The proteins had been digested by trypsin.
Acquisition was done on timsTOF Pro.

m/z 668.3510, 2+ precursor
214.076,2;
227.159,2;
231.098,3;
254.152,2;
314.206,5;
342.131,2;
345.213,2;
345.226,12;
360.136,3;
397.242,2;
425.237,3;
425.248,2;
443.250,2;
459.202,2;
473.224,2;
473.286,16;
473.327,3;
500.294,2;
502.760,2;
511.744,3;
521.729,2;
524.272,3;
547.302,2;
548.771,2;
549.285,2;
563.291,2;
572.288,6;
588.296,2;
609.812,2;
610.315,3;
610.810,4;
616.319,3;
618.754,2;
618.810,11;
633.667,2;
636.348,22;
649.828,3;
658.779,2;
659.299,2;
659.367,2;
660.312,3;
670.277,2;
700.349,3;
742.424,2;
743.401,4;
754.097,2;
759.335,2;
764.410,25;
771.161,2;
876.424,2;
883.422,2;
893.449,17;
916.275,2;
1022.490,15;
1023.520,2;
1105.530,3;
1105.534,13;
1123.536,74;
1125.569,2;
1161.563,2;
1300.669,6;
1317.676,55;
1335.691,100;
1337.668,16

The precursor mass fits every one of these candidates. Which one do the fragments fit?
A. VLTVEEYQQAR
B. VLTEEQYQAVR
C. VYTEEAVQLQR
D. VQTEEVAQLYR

Choice B (VLTEEQYQAVR). b and y ions matched: 6 for A, 14 for B, 2 for C and 2 for D.

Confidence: confident
Interpreted peaks: [(1335.69, "precursor"), (1123.54, "y9"), (764.41, "y6"), (636.35, "y5"), (893.45, "y7"), (473.29, "y4"), (1022.49, "y8"), (345.23, "y3"), (618.81, "y10^2+"), (572.29, "b5"), (314.21, "b3"), (700.35, "b6"), (511.74, "y8^2+"), (231.10, "internal-TE"), (425.24, "b4-H2O"), (1105.53, "y9-H2O"), (443.25, "b4"), (609.81, "y10-H2O^2+"), (473.22, "internal-LTEE"), (876.42, "y7-NH3"), (1161.56, "b10")]